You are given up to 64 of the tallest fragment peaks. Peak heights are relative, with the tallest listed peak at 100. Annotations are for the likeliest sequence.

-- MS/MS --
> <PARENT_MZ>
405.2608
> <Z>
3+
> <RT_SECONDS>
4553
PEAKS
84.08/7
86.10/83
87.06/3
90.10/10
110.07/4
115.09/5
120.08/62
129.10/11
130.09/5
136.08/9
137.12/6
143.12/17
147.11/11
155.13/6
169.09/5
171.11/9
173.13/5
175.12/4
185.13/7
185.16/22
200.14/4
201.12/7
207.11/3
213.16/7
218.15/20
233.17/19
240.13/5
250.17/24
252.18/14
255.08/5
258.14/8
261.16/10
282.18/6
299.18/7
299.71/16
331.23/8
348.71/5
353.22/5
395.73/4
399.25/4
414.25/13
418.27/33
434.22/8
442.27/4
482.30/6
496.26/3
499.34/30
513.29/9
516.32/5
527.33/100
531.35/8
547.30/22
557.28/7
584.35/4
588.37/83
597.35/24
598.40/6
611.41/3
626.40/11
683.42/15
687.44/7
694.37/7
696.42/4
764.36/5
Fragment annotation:
- imm(K-NH3), 84.08
- imm(L/I), 86.10
- y_1-H2O, 129.10
- y_1-NH3, 130.09
- internal GL-CO, 143.12
- y_1, 147.11
- internal GL, 171.11
- internal LA, 185.13
- internal LV-CO, 185.16
- y_2-H2O, 200.14
- y_2-NH3, 201.12
- internal LV, 213.16
- y_2, 218.15
- internal GSL-H2O, 240.13
- b_2-H2O, 252.18
- internal GSL, 258.14
- y_3, 331.23
- b_4, 414.25
- y_4, 418.27
- a_5, 499.34
- b_5, 527.33
- y_5, 531.35
- y_6, 588.37
- a_6, 598.40
- b_6, 626.40
- b_7, 683.42
- y_7, 687.44
Proposed sequence: LRGSLVGLSLAK, probability 0.99
Molecular formula: C54H100N16O15
Theoretical neutral mass: 1212.7554 Da
Precursor error: +4.2 ppm
Matched intensity: 62%
Bonds covered: 8 of 11
Species: Drosophila melanogaster
Measured neutral mass: 1212.761 Da
Residues the ladder does not order: L1-S4

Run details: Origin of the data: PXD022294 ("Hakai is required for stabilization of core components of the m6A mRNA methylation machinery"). Species: Drosophila melanogaster. Conditions of this sample: strain: S2R+; material: cells; silac mix: Hakai knockdown (heavy) vs lacZ control knockdown (light), forward. The enzyme used for digestion was trypsin. Spectra from Q Exactive Plus, fragmentation method HCD.